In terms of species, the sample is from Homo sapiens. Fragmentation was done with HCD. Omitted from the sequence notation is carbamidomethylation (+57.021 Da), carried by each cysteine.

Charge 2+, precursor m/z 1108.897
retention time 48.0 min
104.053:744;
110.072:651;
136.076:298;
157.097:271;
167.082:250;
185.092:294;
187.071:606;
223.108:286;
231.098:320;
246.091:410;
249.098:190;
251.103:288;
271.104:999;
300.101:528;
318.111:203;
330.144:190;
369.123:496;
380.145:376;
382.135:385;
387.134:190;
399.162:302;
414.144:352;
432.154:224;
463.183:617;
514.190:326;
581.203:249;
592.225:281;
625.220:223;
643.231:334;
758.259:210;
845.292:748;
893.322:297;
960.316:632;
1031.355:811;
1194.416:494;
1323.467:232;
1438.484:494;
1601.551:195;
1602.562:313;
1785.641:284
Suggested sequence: EGMNPSYDEYADSDEDQHD
Conf.: confident, 99%
Close rivals: none in contention
Modified residues: none
Molecular formula: C89H121N23O42S
Intensity explained: 87%
Bonds covered: 15 of 18
Source protein: FACT complex subunit SSRP1 (SSRP1, Q08945)
Position in protein: 432-450
Organism: Homo sapiens
Residues the ladder does not order: E1-G2, P5-S6, H18-D19
Matched peaks:
  271.104 y2+
  1031.355 y9+
  845.292 y7+
  104.053 immonium M
  110.072 immonium H
  960.316 y8+
  463.183 int. PSYD
  187.071 b2+
  300.101 b3-H2O+
  1194.416 y10+
  1438.484 y12+
  246.091 int. MN
  382.135 y3-NH3+
  414.144 b4-H2O+
  643.231 y5+
  514.190 y4+
  1602.562 y13+ M+1
  399.162 y3+
  136.076 immonium Y
  893.322 y15++
  185.092 int. PS
  251.103 int. SY
  223.108 int. SY-CO
  1785.641 y15+
  592.225 int. PSYDE
  157.097 int. PS-CO
  167.082 int. PS-H2O
  1323.467 y11+
  432.154 b4+
  625.220 y5-H2O+
  758.259 y6+
  318.111 b3+
  1601.551 y13+